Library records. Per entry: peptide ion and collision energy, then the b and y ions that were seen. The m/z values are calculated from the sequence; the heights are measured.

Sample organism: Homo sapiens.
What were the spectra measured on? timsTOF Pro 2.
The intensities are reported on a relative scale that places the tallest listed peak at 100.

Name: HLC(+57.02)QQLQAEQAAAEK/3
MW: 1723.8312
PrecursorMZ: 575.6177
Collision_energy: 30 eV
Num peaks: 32
251.150 5 b2
270.123 13 b4 2+
276.155 8 y2
309.166 14 y6 2+
334.153 26 b5 2+
347.193 11 y3
373.688 12 y7 2+
390.695 17 b6 2+
409.206 16 y8 2+
411.181 13 b3
418.230 22 y4
454.724 13 b7 2+
473.235 11 y9 2+
489.267 31 y5
490.243 3 b8 2+
529.777 9 y10 2+
539.240 16 b4
554.764 1 b9 2+
617.325 18 y6
618.793 14 b10 2+
654.312 12 b11 2+
667.298 100 b5
689.830 7 b12 2+
746.368 24 y7
780.382 29 b6
817.405 57 y8
908.441 15 b7
945.464 28 y9
979.478 8 b8
1058.548 5 y10
1108.520 6 b9
1186.606 6 y11

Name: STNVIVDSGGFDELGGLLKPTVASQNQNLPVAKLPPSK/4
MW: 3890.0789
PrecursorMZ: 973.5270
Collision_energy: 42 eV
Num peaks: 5
402.198 27 b4
515.282 58 b5
936.588 53 y9
1077.521 100 b11
1200.702 54 y23 2+

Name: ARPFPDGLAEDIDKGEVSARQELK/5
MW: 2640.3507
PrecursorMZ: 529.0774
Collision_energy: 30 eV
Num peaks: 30
260.197 30 y2
325.198 23 b3
371.188 39 b7 2+
416.238 44 y7 2+
472.267 100 b4
517.298 34 y4
530.293 94 y9 2+
558.804 40 y10 2+
569.319 14 b5
585.283 12 b11 2+
622.852 36 y11 2+
673.399 27 y5
680.365 36 y12 2+
684.346 69 b6
736.907 65 y13 2+
741.368 61 b7
744.436 7 y6
794.420 51 y14 2+
831.468 14 y7
854.452 32 b8
856.418 21 b16 2+
858.942 28 y15 2+
894.460 44 y16 2+
930.537 27 y8
984.987 4 b19 2+
1037.027 30 y19 2+
1059.579 19 y9
1116.601 24 y10
1244.696 8 y11
1359.723 25 y12

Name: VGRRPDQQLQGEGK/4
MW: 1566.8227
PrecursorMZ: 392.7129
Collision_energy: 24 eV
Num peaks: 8
341.193 50 b6 2+
390.198 100 y4
405.222 53 b7 2+
469.252 73 b8 2+
525.794 77 b9 2+
566.352 13 b5
589.823 71 b10 2+
937.496 11 b8

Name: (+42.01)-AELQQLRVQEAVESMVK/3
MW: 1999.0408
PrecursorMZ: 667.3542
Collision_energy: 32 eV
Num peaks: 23
243.098 64 b2
356.182 35 b3
441.246 36 b7 2+
484.240 22 b4
510.755 22 y9 2+
593.296 68 y5
612.299 25 b5
638.340 68 y11 2+
654.849 52 b11 2+
692.365 37 y6
694.882 35 y12 2+
725.383 36 b6
758.911 30 y13 2+
763.402 24 y7
822.941 100 y14 2+
879.483 21 y15 2+
881.484 20 b7
892.444 41 y8
944.004 26 y16 2+
980.552 13 b8
1020.503 31 y9
1108.611 8 b9
1119.571 24 y10

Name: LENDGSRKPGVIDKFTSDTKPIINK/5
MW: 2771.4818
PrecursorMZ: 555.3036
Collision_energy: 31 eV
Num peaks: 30
244.166 57 y4 2+
292.692 100 y5 2+
374.240 87 y3
407.263 75 y7 2+
464.777 28 y8 2+
487.324 77 y4
529.225 63 b5
584.377 85 y5
632.351 57 y11 2+
633.844 77 b12 2+
691.357 59 b13 2+
696.398 49 y12 2+
712.472 16 y6
753.912 67 y13 2+
755.405 86 b14 2+
810.454 74 y14 2+
813.519 63 y7
828.939 35 b15 2+
859.988 42 y15 2+
879.463 35 b16 2+
888.499 42 y16 2+
900.453 39 b8
922.979 52 b17 2+
928.546 26 y8
997.506 43 b9
1015.578 26 y9
1116.626 45 y10
1143.590 25 b21 2+
1153.596 33 b11
1266.680 50 b12

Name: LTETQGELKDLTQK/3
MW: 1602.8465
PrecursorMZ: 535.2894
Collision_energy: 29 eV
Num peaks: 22
275.171 64 y2
366.716 78 y6 2+
376.219 76 y3
489.303 89 y4
516.290 61 y9 2+
573.288 75 b5
580.320 54 y10 2+
604.330 67 y5
614.825 86 b11 2+
630.843 87 y11 2+
665.348 43 b12 2+
695.365 100 y12 2+
732.425 76 y6
745.888 80 y13 2+
759.352 48 b7
845.509 53 y7
974.552 48 y8
1031.573 43 y9
1115.558 23 b10
1159.632 27 y10
1228.642 35 b11
1260.679 39 y11

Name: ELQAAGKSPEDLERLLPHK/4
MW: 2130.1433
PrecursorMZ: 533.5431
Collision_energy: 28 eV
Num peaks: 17
243.134 64 b2
284.172 35 y2
349.695 56 b7 2+
381.224 57 y3
442.230 38 b4
446.772 66 y7 2+
503.314 39 y8 2+
560.827 65 y9 2+
607.393 31 y5
625.349 43 y10 2+
673.875 43 y11 2+
717.391 100 y12 2+
781.438 52 y13 2+
785.415 15 b8
809.949 39 y14 2+
892.536 14 y7
1346.743 29 y11

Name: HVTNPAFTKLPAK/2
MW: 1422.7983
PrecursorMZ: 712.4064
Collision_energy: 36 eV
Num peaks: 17
315.203 95 y3
338.182 95 b3
428.287 100 y4
452.225 71 b4
549.278 41 b5
556.382 21 y5
620.315 77 b6
767.383 48 b7
804.498 52 y7
868.431 57 b8
875.535 34 y8
972.588 40 y9
996.526 71 b9
1086.631 81 y10
1109.610 22 b10
1187.678 38 y11
1286.747 53 y12